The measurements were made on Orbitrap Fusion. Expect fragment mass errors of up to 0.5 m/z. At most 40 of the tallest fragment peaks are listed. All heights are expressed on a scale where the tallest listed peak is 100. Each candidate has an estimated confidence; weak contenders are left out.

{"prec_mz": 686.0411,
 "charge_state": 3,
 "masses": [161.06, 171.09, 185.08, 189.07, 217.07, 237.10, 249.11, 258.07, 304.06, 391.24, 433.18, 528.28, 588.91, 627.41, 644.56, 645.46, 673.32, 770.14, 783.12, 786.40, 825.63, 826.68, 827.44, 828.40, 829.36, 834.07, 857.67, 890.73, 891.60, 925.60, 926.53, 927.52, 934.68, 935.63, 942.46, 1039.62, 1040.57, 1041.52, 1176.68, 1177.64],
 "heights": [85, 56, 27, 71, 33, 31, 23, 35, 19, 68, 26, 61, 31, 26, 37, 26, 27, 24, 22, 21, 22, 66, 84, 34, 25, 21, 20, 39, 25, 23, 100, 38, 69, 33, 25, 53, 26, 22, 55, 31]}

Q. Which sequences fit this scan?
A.
#1 STSESFIQHIVSLVHHVK(+8), probability 99%

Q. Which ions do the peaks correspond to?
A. {"y3": 391.24, "y4": 528.28, "y5": 627.41, "y7": 827.44, "y8": 926.53, "y9": 1039.62, "y10": 1176.68, "y10^2": 588.91, "y13^2": 783.12, "y14^2": 826.68, "y15^2": 890.73, "y16^2": 934.68, "b2": 189.07, "y2-NH3": 237.10, "y16-H2O^2": 925.60, "b2-H2O": 171.09, "b3-H2O": 258.07, "b17-H2O^2": 942.46, "a2": 161.06, "y7 13C": 828.40, "y8 13C": 927.52, "y9 13C": 1040.57, "y10 13C": 1177.64}

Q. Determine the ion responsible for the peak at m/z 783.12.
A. The peak at m/z 783.12 is y13^2: the last 13 residues (FIQHIVSLVHHVK), charge 2+.

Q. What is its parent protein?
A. Bcl-2-associated transcription factor 1 (BCLAF1, Q9NYF8), residues 600 to 617.

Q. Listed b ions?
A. b2.

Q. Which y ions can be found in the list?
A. y3, y4, y5, y7, y8, y9, y10, y13, y14, y15 and y16.